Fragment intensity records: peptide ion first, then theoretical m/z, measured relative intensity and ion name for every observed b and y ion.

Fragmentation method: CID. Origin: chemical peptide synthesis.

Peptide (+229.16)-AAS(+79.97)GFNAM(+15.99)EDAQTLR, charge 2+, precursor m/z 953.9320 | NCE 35
288.203	20	y2
301.207	90	b1
372.244	130	b2
389.251	60	y3
517.309	40	y4
539.243	20	b3
588.346	999	y5
684.814	10	y12 2+
703.373	180	y6
743.333	100	b5
803.832	30	y14 2+
832.416	100	y7
857.376	140	b6
928.413	110	b7
979.451	80	y8
1050.488	130	y9
1075.448	60	b8
1164.531	120	y10
1204.491	160	b9
1311.600	30	y11
1319.518	310	b10
1368.621	370	y12
1390.555	30	b11
1518.613	60	b12
1535.620	30	y13
1606.657	20	y14
1732.745	40	b14

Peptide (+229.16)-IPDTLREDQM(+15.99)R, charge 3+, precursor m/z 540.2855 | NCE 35
343.254	166	b1
450.213	250	y3
532.761	916	y8 2+
555.334	999	b3
585.322	749	b8 2+
638.801	83	y10 2+
649.351	83	b9 2+
722.869	83	b10 2+

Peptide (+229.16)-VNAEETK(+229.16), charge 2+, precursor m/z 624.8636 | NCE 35
329.239	280	b1
368.208	40	y4 2+
376.276	280	y1
403.727	20	y5 2+
443.282	160	b2
477.323	350	y2
514.319	100	b3
606.366	999	y3
643.361	250	b4
735.409	210	y4
772.404	350	b5
806.446	190	y5
873.452	180	b6
920.489	679	y6

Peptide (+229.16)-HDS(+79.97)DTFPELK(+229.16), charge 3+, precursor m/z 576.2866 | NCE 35
245.184	20	y2 2+
358.231	879	y4 2+
367.229	10	b1
376.276	500	y1
382.644	20	b4 2+
431.765	110	y5 2+
433.168	70	b5 2+
482.256	30	b2
489.360	260	y2
506.702	80	b6 2+
539.803	60	y7 2+
555.229	999	b7 2+
618.402	130	y3
619.750	150	b8 2+
623.302	10	y8 2+
676.292	180	b9 2+
680.815	10	y9 2+
715.455	360	y4
764.281	40	b4
862.524	20	y5
865.329	90	b5
1012.397	220	b6

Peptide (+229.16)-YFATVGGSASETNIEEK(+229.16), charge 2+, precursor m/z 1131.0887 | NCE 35
376.276	347	y1
393.234	245	b1
505.318	306	y2
540.302	408	b2
611.339	612	b3
625.327	20	y9 2+
634.361	387	y3
668.843	143	y10 2+
712.387	775	b4
725.865	20	y12 2+
747.445	184	y4
775.399	20	y13 2+
811.455	550	b5
825.923	20	y14 2+
861.488	204	y5
868.477	285	b6
925.498	184	b7
962.536	449	y6
1012.530	285	b8
1083.567	510	b9
1091.578	306	y7
1170.599	122	b10
1178.610	326	y8
1249.647	285	y9
1299.642	122	b11
1336.679	122	y10
1393.701	306	y11
1400.690	61	b12
1450.722	999	y12
1514.732	61	b13
1549.791	163	y13
1627.817	41	b14
1650.838	184	y14
1721.875	61	y15
1756.859	20	b15
1868.944	61	y16
1885.902	41	b16

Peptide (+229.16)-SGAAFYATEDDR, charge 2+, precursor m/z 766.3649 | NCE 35
290.146	579	y2
317.202	70	b1
374.224	90	b2
405.173	90	y3
445.261	210	b3
516.298	290	b4
534.215	20	y4
544.238	20	y9 2+
635.263	150	y5
663.366	410	b5
706.300	120	y6
826.430	350	b6
869.364	180	y7
897.467	290	b7
998.514	130	b8
1016.432	170	y8
1087.469	150	y9
1127.557	160	b9
1158.506	50	y10
1215.528	140	y11
1242.584	999	b10
1357.611	390	b11

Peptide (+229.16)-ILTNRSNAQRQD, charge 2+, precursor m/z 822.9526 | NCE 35
343.254	74	b1
456.338	37	b2
514.806	74	b7 2+
557.386	37	b3
614.354	37	b9 2+
617.300	37	y5
651.829	37	y11 2+
671.429	370	b4
692.405	407	b10 2+
731.343	37	y6
756.434	999	b11 2+
1028.605	37	b7

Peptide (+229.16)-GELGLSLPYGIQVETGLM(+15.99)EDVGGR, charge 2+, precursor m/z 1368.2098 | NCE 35
388.230	149	y4
416.234	161	b2
503.257	69	y5
529.318	161	b3
586.340	425	b4
632.300	46	y6
699.424	528	b5
779.335	34	y7
786.456	861	b6
788.885	46	y15 2+
870.417	34	y16 2+
892.419	23	y8
899.540	999	b7
918.943	34	y17 2+
949.441	69	y9
975.485	11	y18 2+
996.593	69	b8
1019.002	11	y19 2+
1050.488	172	y10
1075.544	11	y20 2+
1104.054	11	y21 2+
1159.656	241	b9
1160.596	103	y22 2+
1179.531	149	y11
1216.677	218	b10
1278.599	126	y12
1329.762	287	b11
1406.658	92	y13
1457.820	241	b12
1519.742	57	y14
1556.889	207	b13
1576.764	149	y15
1685.931	253	b14
1739.827	34	y16
1786.979	69	b15
1836.880	781	y17
1844.000	46	b16
1949.964	103	y18
1957.084	103	b17

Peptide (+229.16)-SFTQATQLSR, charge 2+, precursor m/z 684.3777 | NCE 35
262.151	100	y2
302.674	20	y5 2+
317.202	589	b1
338.193	140	y6 2+
375.235	160	y3
402.222	90	y7 2+
452.746	10	y8 2+
464.271	599	b2
503.294	190	y4
526.280	40	y9 2+
565.318	759	b3
604.341	470	y5
693.377	799	b4
764.414	969	b5
803.437	579	y7
865.462	669	b6
904.485	999	y8
993.520	959	b7
1051.553	919	y9
1106.604	609	b8
1193.636	759	b9

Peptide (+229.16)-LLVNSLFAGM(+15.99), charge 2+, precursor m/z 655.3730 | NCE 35
223.075	320	y2
294.112	420	y3
343.254	110	b1
441.180	569	y4
456.338	60	b2
554.264	70	y5
555.407	190	b3
641.296	90	y6
669.450	100	b4
755.339	120	y7
756.482	110	b5
854.408	50	y8
869.566	769	b6
967.492	110	y9
1016.634	999	b7
1087.671	969	b8
1144.693	460	b9

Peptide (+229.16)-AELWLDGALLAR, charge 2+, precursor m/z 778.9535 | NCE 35
301.207	37	b1
359.240	24	y3
430.250	219	b2
472.324	12	y4
507.790	49	y9 2+
543.334	195	b3
600.383	999	y6
628.854	12	y11 2+
715.410	134	y7
729.413	414	b4
828.494	110	y8
842.497	85	b5
957.524	767	b6
1014.546	171	b7
1085.583	110	b8
1127.657	134	y10
1198.667	73	b9
1256.700	61	y11
1311.751	37	b10
1382.788	49	b11